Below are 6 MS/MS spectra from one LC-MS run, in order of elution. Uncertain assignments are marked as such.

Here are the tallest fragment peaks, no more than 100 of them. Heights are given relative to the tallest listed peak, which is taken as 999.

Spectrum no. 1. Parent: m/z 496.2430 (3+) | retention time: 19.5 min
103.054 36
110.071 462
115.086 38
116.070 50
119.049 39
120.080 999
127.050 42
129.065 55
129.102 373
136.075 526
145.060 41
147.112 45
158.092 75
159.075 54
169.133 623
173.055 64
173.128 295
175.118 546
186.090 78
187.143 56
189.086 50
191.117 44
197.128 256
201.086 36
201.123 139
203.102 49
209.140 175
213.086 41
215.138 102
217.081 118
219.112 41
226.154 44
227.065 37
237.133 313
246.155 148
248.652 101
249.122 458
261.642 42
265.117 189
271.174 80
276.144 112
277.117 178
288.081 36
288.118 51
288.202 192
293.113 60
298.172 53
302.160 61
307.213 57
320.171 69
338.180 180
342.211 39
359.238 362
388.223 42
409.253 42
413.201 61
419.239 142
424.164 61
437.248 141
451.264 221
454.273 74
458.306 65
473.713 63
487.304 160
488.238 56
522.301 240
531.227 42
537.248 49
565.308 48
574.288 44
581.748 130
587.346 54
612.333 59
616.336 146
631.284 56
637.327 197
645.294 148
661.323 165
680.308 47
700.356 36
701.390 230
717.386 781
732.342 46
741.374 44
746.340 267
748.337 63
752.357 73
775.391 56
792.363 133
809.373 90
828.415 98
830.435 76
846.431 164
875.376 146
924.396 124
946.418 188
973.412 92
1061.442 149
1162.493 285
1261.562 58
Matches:
#1 KPVTDAETC[+45.9877]HLAR - 40%
Neutral mass: 1485.707 Da
Peak identities: 110.071: immonium H | 158.092: y1-NH3 | 175.118: y1 | 226.154: b2 | 246.155: y2 | 248.652: y4^2 | 288.118: int. TDA | 298.172: int. PVT | 307.213: b3-H2O | 342.211: y3-NH3 | 359.238: y3 | 413.201: b8-NH3^2 | 473.713: y8^2 | 531.227: y9^2 | 581.748: y10^2 | 612.333: b6 | 631.284: y11^2 | 645.294: y5 | 741.374: b7 | 746.340: y6 | 875.376: y7 | 946.418: y8 | 973.412: b9-H2O | 1061.442: y9 | 1162.493: y10 | 1261.562: y11

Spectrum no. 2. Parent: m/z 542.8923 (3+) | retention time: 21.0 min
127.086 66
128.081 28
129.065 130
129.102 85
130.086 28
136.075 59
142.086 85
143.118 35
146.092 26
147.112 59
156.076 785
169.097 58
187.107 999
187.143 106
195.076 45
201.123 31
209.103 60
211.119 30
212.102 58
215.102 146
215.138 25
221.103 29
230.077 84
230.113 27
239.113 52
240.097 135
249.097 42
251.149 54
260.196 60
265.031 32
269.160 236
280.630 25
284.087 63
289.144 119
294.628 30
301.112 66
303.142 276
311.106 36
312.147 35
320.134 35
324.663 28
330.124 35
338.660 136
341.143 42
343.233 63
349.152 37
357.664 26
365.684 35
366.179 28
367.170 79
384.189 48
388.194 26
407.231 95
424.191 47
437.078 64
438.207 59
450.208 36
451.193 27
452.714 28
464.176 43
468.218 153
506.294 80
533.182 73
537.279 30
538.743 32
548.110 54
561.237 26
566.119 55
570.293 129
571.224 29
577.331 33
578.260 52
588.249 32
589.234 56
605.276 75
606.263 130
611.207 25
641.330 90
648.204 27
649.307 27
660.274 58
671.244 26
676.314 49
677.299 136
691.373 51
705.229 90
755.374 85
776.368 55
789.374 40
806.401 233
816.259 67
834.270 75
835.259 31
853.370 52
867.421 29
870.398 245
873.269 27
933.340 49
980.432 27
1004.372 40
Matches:
#1 QQTQHAVEGDC[+45.9877]DIH - 90%
Species: Bos taurus; Neutral mass: 1625.655 Da
Peak identities: 156.076: y1 | 239.113: b2-H2O | 240.097: b2-NH3 | 251.149: y2-H2O | 269.160: y2 | 303.142: b5-H2O^2 | 312.147: b5^2 | 338.660: b6-H2O^2 | 341.143: b3-NH3 | 366.179: y3-H2O | 367.170: int. TQH | 384.189: y3 | 388.194: b7-H2O^2 | 437.078: int. GDC[+45.9877]D | 438.207: int. TQHA | 452.714: b8-H2O^2 | 468.218: b4-H2O | 533.182: y4 | 538.743: b10-H2O^2 | 571.224: y10^2 | 605.276: b5-H2O | 606.263: b5-NH3 | 648.204: y5 | 671.244: b12-NH3^2 | 676.314: b6-H2O | 677.299: b6-NH3 | 705.229: y6 | 776.368: b7-NH3 | 816.259: y7-H2O | 834.270: y7 | 933.340: y8 | 1004.372: y9

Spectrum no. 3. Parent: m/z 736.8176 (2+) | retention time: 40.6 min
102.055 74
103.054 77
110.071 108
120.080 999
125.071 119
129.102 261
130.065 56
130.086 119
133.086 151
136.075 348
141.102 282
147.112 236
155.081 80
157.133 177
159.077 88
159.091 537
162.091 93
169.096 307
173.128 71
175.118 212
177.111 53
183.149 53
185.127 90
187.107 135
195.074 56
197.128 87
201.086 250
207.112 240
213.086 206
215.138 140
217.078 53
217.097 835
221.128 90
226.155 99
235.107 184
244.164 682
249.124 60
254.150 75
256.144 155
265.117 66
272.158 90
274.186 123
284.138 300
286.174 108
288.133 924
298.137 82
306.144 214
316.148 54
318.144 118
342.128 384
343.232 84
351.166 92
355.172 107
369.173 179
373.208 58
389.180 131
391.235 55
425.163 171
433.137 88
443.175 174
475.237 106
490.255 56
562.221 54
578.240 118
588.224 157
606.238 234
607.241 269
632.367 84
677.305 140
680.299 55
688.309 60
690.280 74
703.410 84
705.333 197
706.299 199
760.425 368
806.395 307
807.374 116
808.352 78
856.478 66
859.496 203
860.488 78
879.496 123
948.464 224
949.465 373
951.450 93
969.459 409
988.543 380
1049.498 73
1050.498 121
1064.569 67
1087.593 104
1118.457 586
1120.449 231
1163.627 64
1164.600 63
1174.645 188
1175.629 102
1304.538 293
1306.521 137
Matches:
#1 APWC[+45.9877]YTTNSEVR - 90%
Neutral mass: 1471.621 Da
Peak identities: 102.055: immonium E | 136.075: immonium Y | 141.102: a2 | 159.091: immonium W | 169.096: b2 | 175.118: y1 | 274.186: y2 | 298.137: int. SEV-H2O | 316.148: int. SEV | 355.172: b3 | 433.137: int. PWC[+45.9877] | 490.255: y4 | 806.395: y7 | 951.450: y8-H2O | 969.459: y8 | 1118.457: y9 | 1304.538: y10

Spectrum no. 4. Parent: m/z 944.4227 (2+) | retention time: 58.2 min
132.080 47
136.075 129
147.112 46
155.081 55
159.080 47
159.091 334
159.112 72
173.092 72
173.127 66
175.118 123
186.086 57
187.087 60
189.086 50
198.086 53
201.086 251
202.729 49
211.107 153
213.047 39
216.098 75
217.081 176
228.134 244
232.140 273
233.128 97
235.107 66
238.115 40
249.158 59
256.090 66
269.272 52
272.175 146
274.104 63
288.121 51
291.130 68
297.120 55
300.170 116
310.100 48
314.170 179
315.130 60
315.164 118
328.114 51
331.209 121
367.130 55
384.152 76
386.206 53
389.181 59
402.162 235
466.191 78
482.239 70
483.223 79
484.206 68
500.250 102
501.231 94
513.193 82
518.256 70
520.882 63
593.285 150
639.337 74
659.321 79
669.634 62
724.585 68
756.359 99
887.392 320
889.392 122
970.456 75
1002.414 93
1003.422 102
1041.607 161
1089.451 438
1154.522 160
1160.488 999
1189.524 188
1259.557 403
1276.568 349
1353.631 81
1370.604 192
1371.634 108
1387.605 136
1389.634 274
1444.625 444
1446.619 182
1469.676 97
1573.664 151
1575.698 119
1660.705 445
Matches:
#1 VQSEGQVASDMYC[+45.9877]LVGR - 90%
Species: Canis lupus; Neutral mass: 1886.831 Da
Peak identities: 136.075: immonium Y | 175.118: y1 | 186.086: int. GQ | 189.086: int. SE-CO | 198.086: int. QS-H2O | 211.107: b2-NH3 | 216.098: int. QS | 217.081: int. SE | 228.134: b2 | 232.140: y2 | 256.090: int. SEG-H2O | 274.104: int. SEG | 297.120: int. EGQ-H2O | 315.130: int. EGQ | 315.164: b3 | 331.209: y3 | 402.162: int. QSEG | 483.223: b5-H2O | 484.206: b5-NH3 | 501.231: b5 | 593.285: y5 | 756.359: y6 | 887.392: y7 | 1002.414: y8 | 1003.422: y8 iso1 | 1089.451: y9 | 1160.488: y10 | 1259.557: y11 | 1370.604: y12-NH3 | 1387.605: y12 | 1444.625: y13 | 1573.664: y14 | 1660.705: y15

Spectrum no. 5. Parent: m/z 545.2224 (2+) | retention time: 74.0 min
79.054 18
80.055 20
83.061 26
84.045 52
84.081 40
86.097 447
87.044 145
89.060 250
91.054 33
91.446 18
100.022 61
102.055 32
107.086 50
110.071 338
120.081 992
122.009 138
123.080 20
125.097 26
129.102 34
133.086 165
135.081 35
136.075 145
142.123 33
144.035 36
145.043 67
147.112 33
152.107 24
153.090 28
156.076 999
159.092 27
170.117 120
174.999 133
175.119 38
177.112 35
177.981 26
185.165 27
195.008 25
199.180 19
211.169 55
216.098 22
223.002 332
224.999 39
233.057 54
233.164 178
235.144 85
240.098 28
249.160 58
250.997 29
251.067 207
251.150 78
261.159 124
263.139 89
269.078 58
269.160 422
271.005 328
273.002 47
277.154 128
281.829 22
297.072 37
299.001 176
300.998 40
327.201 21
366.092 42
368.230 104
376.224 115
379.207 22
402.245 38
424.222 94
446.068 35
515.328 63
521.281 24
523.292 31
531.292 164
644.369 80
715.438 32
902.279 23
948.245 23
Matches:
#1 C[+45.9877]C[+45.9877]FLYVLH - 75%
Neutral mass: 1088.430 Da
Peak identities: 86.097: immonium L/I | 110.071: immonium H | 120.081: immonium F | 122.009: a1 | 136.075: immonium Y | 156.076: y1 | 233.164: int. FL-CO | 235.144: int. YV-CO | 249.160: int. LY-CO | 251.150: y2-H2O | 261.159: int. FL | 263.139: int. YV | 269.078: int. C[+45.9877]F-CO | 269.160: y2 | 271.005: a2 | 277.154: int. LY | 297.072: int. C[+45.9877]F | 299.001: b2 | 368.230: y3 | 376.224: int. LYV | 424.222: int. FLY | 446.068: b3 | 523.292: int. FLYV | 531.292: y4 | 644.369: y5

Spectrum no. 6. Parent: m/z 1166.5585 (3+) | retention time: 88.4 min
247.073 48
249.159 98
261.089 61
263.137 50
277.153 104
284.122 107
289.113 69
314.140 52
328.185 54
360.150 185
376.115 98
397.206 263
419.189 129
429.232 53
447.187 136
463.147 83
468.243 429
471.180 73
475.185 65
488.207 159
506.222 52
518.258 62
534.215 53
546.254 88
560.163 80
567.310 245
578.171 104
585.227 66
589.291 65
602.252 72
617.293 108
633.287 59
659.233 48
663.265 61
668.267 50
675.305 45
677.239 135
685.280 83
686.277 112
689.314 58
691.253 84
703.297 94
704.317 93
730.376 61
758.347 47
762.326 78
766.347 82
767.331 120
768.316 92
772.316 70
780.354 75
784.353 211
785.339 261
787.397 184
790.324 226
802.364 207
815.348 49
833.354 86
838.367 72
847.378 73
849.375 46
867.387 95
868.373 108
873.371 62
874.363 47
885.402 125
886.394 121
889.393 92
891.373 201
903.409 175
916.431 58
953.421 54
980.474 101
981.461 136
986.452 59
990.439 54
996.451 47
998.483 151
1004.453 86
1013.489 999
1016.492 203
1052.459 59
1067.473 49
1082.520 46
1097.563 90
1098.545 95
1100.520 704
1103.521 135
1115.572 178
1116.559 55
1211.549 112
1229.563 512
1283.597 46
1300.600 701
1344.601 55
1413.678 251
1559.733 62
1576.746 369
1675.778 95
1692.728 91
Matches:
#1 SSNAQNTVTIVDM[Oxidation]ESDLVYLAESPEGYVAYSK via the M+1 peak - 90%
Neutral mass: 3496.654 Da (M+1 peak)
Peak identities: 249.159: int. YL-CO | 263.137: int. VY | 277.153: int. YL | 284.122: int. PEG | 289.113: b3 | 328.185: int. IVD | 360.150: b4 | 397.206: y3 | 429.232: int. TIVD | 447.187: int. PEGY | 468.243: y4 | 471.180: b5-NH3 | 488.207: b5 | 546.254: int. PEGYV | 567.310: y5 | 585.227: b6-NH3 | 602.252: b6 | 617.293: int. PEGYVA | 675.305: a7 | 685.280: b7-H2O | 686.277: b7-NH3 | 703.297: b7 | 730.376: y6 | 784.353: b8-H2O | 785.339: b8-NH3 | 787.397: y7 | 802.364: b8 | 885.402: b9-H2O | 886.394: b9-NH3 | 903.409: b9 | 916.431: y8 | 998.483: b10-H2O | 1013.489: y9 | 1016.492: b10 | 1082.520: y10-H2O | 1097.563: b11-H2O | 1098.545: b11-NH3 | 1100.520: y10 | 1115.572: b11 | 1211.549: y11-H2O | 1229.563: y11 | 1300.600: y12 | 1413.678: y13 | 1559.733: y14-NH3 | 1576.746: y14

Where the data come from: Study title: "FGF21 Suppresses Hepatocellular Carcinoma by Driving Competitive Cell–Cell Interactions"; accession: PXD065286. The sample was taken from Canis lupus familiaris. Sample details: strain: MDCK; material: cells; genotype: FLAG-tagged ASK1 stable expression with tetracycline-inducible Scrib shRNA; extract: biotin switch, anti-FLAG immunoprecipitation of ASK1, trypsin digest. Proteolysis: trypsin. Instrument | Q Exactive.